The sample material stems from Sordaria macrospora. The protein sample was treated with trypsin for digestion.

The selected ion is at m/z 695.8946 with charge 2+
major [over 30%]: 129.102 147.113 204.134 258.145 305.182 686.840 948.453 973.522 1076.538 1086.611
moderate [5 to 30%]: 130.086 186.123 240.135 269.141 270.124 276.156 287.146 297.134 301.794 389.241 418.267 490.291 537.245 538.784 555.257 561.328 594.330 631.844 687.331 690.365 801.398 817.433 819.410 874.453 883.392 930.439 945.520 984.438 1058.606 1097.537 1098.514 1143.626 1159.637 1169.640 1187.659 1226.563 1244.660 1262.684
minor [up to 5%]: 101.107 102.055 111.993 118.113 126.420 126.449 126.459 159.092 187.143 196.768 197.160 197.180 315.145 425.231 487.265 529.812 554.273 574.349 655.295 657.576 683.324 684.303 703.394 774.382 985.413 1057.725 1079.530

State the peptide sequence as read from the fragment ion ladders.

For the precursor at m/z 695.8946 in charge state 2+, the neutral mass is 1389.775 Da.

y-ion series, C-terminus onward, starting at 19.018 (water plus a proton):
y1 147.113: +128.095 = K
y2 204.134: +57.021 = G
y3 305.182: +101.048 = T
y4 418.267: +113.085 = L/I
y? 703.394: +285.127 = tentatively E + R, order unknown
y? 1262.684: +559.290 = residues left unassigned
From: last y ion; to: whole peptide (MH+); difference: 128.10 = K

b series read N-terminus first; origin at a proton (1.007):
b? 817.433: +816.426 = residues left unassigned
b? 874.453: +57.020 = G
b? 973.522: +99.069 = V
b? 1086.611: +113.089 = L/I
b? 1187.659: +101.048 = T
Step from the last b ion to MH+ less water: 185.11 = tentatively G + K, order unknown

From b 817.433, y 703.394 and the neutral mass: 129.04 = E

These singly charged ions give only part of the sequence: K<gap 559.290>EGVLTGK. Any L could be I.

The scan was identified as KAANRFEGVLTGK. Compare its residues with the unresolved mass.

Gap 559.290 -> AANRF (559.287)
Peptide mass: 1389.773 Da (calculated).

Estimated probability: 99%
Annotated peaks:
- y1, 147.113
- y2, 204.134
- y3, 305.182
- y4, 418.267
- y7, 703.394
- y12, 1262.684
- y12++, 631.844
- b7, 817.433
- b8, 874.453
- b9, 973.522
- b9++, 487.265
- b10, 1086.611
- b11, 1187.659
- b11++, 594.330
- y1-H2O, 129.102
- y1-NH3, 130.086
- y2-H2O, 186.123
- b11-H2O, 1169.640
- a1, 101.107
- a10, 1058.606
- imm(E), 102.055
Likely co-fragmented peptide: QWKEEEATIEK, 2+, precursor 695.85. Ions: y2 276.156, b2 315.145, y3 389.241, y4 490.291, y5 561.328, y6 690.365, y7 819.410, y8 948.453